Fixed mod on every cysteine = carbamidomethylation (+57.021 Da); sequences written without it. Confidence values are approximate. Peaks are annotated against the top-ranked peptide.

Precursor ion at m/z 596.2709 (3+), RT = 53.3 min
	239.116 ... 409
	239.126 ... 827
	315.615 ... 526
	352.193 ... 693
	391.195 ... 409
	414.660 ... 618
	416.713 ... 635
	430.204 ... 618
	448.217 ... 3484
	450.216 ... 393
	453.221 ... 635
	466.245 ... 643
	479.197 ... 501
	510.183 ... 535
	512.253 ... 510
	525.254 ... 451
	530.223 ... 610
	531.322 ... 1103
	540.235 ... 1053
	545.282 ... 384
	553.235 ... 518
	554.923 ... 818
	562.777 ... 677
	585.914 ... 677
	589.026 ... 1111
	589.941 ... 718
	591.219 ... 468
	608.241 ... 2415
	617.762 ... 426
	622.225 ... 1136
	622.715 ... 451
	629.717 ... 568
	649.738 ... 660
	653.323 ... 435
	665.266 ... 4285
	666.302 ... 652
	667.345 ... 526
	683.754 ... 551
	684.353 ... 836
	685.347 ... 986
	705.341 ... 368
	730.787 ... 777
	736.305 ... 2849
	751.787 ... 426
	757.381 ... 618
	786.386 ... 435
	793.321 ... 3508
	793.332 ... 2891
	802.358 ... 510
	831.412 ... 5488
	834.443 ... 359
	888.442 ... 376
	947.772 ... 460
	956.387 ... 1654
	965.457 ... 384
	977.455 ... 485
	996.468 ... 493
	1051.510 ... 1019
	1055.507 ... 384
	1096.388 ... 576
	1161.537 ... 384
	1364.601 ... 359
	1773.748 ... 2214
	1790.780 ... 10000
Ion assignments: y3+ = 391.195, y4+ = 448.217, y5+ = 608.241, y6+ = 665.266, y7+ = 736.305, y8+ = 793.321, y9+ = 956.387, b6+ = 684.353, b7+ = 831.412, b9+ = 1051.510, y4-H2O+ = 430.204, y5-NH3+ = 591.219, b8-NH3+ = 977.455, b11-H2O+ = 1161.537
Call: NATHLFFYGAGCGTDR (prob. 0.99)
Error: +0.9 ppm
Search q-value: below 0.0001
Neutral mass: 1785.791 Da
Residues whose order the peaks leave open: N1-F6, T14-R16

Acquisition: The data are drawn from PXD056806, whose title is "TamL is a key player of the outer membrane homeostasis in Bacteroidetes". The sample under study is from Flavobacterium johnsoniae. Sample details: medium: CYE medium. Proteolytic enzyme: trypsin. MS instrument: timsTOF Pro.